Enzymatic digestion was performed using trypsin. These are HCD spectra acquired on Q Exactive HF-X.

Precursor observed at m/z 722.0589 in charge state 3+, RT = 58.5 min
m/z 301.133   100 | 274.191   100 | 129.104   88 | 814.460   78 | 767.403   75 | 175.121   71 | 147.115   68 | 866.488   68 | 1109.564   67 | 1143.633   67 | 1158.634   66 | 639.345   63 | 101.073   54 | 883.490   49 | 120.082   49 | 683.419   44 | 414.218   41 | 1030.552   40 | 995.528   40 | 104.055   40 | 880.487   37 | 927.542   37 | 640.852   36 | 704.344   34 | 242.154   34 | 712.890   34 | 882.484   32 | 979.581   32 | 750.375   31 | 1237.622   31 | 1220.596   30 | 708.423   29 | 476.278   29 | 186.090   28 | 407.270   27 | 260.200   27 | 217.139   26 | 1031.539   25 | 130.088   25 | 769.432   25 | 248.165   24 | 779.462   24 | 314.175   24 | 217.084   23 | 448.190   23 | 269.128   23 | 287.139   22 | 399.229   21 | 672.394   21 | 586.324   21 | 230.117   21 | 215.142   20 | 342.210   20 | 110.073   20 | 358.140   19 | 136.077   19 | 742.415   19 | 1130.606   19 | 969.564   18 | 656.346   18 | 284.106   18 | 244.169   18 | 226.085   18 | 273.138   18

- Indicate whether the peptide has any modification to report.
  None.

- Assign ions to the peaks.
    147.115 y1
  248.165 y2
  476.278 y4
  639.345 y5
  767.403 y6
  880.487 y7
  995.528 y8
  1109.564 y9
  1237.622 y10
  683.419 b6
  342.210 b6 2+
  814.460 b7
  927.542 b8
  129.104 y1-H2O
  130.088 y1-NH3
  750.375 y6-NH3
  1220.596 y10-NH3
  314.175 int(ELA)
  358.140 int(QND)
  101.073 imm Q
  104.055 imm M
  136.077 imm Y

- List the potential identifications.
  IKELAQMIQNDIQYDLTK (99%)

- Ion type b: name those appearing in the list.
  b6, b7 and b8.

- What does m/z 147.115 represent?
  The peak at m/z 147.115 is the ion y1, which here means the last residue (K), charge 1+.